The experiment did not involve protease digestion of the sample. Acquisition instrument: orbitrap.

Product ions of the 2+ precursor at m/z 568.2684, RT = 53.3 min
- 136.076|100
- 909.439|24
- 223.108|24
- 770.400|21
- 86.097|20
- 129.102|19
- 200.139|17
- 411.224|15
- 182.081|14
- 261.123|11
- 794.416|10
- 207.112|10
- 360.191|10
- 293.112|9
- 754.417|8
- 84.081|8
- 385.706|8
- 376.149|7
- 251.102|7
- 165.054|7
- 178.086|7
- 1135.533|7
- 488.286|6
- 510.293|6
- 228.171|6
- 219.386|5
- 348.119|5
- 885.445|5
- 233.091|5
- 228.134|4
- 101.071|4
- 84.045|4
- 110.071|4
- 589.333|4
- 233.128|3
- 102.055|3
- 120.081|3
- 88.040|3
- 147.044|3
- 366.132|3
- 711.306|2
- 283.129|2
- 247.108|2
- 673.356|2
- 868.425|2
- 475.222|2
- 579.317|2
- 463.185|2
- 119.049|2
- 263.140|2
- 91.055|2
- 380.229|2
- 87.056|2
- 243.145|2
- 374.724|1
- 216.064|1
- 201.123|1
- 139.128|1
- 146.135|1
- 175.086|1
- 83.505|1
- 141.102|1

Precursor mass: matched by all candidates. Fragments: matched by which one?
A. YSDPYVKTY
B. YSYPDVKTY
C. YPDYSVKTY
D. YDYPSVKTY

(A)
Matched b and y ions: 11 for A, 6 for B, 6 for C and 4 for D.

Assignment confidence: 99%
Marked peaks: {"84.081": "imm. K-NH3", "88.040": "imm. D", "136.076": "imm. Y", "182.081": "y_1", "223.108": "a_2", "228.171": "internal-VK", "233.091": "b_2-H2O", "233.128": "internal-PY-CO", "251.102": "b_2", "261.123": "internal-PY", "263.140": "internal-YV", "283.129": "y_2", "348.119": "b_3-H2O", "360.191": "internal-PYV", "366.132": "b_3", "376.149": "internal-DPY", "385.706": "y_6++", "411.224": "y_3", "463.185": "b_4", "475.222": "internal-DPYV", "488.286": "internal-PYVK", "510.293": "y_4", "589.333": "internal-PYVKT", "673.356": "y_5", "770.400": "y_6", "868.425": "y_7-NH3", "885.445": "y_7", "1135.533": "p"}